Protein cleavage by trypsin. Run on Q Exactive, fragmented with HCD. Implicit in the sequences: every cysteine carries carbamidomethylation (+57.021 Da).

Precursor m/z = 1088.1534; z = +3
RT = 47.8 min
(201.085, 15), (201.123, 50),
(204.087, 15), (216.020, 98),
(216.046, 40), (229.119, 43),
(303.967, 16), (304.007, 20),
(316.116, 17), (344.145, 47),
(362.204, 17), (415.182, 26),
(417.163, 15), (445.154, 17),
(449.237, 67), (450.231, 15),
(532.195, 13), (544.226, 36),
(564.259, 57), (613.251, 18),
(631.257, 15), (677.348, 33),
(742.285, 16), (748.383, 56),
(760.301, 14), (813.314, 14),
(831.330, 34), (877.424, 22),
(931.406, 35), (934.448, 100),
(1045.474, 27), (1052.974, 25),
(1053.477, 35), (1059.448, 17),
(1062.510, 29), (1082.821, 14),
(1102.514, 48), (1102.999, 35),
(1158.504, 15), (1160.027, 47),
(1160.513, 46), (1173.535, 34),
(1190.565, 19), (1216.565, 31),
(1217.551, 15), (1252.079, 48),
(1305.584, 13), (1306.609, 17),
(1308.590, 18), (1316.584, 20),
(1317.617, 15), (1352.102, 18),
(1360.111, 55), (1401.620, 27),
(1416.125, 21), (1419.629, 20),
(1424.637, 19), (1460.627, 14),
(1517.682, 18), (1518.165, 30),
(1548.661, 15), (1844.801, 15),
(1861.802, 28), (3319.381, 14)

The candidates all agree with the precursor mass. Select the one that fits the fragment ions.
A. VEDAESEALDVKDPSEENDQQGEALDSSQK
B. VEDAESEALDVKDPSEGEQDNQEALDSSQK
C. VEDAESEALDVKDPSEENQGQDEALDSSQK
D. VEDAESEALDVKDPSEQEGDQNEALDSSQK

A fits best. Match counts for b and y ions: 33 for A, 28 for B, 30 for C and 28 for D.

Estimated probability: 0.99
Ion assignments:
y3 362.204
y4 449.237
y5 564.259
y6 677.348
y7 748.383
y8 877.424
y9 934.448
y10 1062.510
y11 1190.565
y12 1305.584
y13 1419.629
y14 1548.661
y17 1861.802
y17 2+ 931.406
y19 2+ 1052.974
y20 2+ 1102.514
y21 2+ 1160.027
y22 2+ 1216.565
y23 2+ 1252.079
y24 2+ 1316.584
y25 2+ 1360.111
y26 2+ 1424.637
y28 2+ 1517.682
b2 229.119
b3 344.145
b4 415.182
b5 544.226
b6 631.257
b7 760.301
b8 831.330
b10 1059.448
b11 1158.504
b13 1401.620
y10-NH3 1045.474
y11-NH3 1173.535
y17-NH3 1844.801
y26-NH3 2+ 1416.125
b6-H2O 613.251
b7-H2O 742.285
b8-H2O 813.314
a2 201.123
int. AE 201.085
int. EDA 316.116
int. AESE 417.163
int. EDAE 445.154
y19 2+ iso1 1053.477